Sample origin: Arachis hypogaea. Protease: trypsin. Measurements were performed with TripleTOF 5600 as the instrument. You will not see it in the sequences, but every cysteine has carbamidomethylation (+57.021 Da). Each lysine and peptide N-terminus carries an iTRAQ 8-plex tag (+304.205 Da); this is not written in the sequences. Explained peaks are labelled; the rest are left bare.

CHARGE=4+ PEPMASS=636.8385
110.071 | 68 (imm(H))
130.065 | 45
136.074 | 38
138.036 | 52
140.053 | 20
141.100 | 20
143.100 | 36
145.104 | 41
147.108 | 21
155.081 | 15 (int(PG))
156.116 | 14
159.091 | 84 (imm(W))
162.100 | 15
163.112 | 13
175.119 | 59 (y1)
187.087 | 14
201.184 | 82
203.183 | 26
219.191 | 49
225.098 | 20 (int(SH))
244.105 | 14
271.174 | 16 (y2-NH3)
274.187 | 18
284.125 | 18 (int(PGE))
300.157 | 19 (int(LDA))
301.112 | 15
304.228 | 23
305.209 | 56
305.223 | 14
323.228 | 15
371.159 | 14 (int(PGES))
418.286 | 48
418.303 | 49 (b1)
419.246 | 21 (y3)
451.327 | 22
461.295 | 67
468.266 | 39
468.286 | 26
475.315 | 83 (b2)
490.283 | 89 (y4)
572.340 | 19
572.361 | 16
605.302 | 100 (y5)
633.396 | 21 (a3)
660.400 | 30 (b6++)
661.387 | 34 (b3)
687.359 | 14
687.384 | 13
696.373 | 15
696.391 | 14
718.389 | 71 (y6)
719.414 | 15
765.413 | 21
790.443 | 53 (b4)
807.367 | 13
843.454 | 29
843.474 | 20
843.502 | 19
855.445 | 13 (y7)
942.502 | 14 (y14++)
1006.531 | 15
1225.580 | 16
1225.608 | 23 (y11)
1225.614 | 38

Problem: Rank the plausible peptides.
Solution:
1. LGWEPKPGESHLDAMLR (99%)

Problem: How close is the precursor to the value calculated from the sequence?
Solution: Referenced to the computed m/z of 636.8518, the error is -20.8 ppm.